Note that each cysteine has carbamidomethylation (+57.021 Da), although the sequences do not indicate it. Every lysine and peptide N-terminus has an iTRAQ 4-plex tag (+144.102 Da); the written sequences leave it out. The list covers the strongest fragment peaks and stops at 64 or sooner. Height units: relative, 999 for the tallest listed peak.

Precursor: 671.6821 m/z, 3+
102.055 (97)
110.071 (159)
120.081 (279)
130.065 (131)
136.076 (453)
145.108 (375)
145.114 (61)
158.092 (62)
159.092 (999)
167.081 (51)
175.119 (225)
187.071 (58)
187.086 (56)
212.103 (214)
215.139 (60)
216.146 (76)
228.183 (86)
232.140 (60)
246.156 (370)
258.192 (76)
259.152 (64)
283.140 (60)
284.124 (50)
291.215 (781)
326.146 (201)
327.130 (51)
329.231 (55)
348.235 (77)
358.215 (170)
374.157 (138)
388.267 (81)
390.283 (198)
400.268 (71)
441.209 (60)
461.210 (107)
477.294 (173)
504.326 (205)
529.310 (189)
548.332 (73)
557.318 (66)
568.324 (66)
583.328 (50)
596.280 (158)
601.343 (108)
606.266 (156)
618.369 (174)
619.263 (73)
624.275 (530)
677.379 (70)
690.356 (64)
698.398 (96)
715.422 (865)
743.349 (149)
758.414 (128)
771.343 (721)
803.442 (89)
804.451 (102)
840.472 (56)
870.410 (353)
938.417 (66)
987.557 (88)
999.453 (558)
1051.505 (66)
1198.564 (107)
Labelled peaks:
  102.055 imm E
  120.081 imm F
  136.076 imm Y
  145.108 cleaved tag
  159.092 imm W
  212.103 PN internal
  259.152 b1
  291.215 y1
  326.146 PNN internal
  358.215 y5^2+
  390.283 y2
  461.210 b3
  504.326 y3
  596.280 a4
  601.343 y4-NH3
  606.266 b4-H2O
  618.369 y4
  624.275 b4
  698.398 y5-NH3
  715.422 y5
  743.349 a5
  771.343 b5
  870.410 b6
  999.453 b7
Assignment: NS(+27.99)SYFVEWIPNNVK, possible; else NSS(+27.99)YFVEWIPNNVK, possible
Neutral mass: 2012.024 Da

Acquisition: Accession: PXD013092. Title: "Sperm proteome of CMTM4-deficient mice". Species of origin: Mus musculus. The digest was prepared with trypsin. Tandem mass spectra were obtained on Q Exactive.